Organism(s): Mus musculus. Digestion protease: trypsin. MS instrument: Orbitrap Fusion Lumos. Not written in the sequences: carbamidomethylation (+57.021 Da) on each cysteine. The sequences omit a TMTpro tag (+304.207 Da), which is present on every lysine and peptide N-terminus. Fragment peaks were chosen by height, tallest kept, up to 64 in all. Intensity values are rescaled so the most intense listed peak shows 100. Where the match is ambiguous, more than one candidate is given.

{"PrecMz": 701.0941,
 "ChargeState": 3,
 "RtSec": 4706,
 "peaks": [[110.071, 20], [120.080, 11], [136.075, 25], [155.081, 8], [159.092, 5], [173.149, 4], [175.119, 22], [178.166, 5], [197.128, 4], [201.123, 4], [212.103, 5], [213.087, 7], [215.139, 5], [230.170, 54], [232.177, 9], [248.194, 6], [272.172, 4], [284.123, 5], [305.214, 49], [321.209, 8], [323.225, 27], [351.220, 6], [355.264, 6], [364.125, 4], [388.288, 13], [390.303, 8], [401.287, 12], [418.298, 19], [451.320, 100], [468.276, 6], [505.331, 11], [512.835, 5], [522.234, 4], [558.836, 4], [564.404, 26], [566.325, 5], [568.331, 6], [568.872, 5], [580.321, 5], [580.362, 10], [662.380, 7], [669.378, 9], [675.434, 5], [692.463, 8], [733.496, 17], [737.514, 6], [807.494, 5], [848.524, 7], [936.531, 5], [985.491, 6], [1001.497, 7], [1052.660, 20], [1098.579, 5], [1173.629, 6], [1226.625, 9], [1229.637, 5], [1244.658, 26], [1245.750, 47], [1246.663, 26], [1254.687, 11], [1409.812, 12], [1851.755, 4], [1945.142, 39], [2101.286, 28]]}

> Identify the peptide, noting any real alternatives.
#1 KVSEIEDQLK 99%

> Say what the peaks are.
451.320 = y1, 564.404 = y2, 692.463 = y3, 807.494 = y4, 936.531 = y5, 737.514 = b1, 1052.660 = b4, 1409.812 = b7, 675.434 = y3-17, 305.214 = intact tag

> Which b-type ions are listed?
b1, b4 and b7.

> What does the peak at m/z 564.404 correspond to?
Peak at m/z 564.404, assigned y2: the last 2 residues (LK), charge 1+.

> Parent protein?
Golgb1 protein (Golgb1, B2RWW2), residues 2653 to 2662.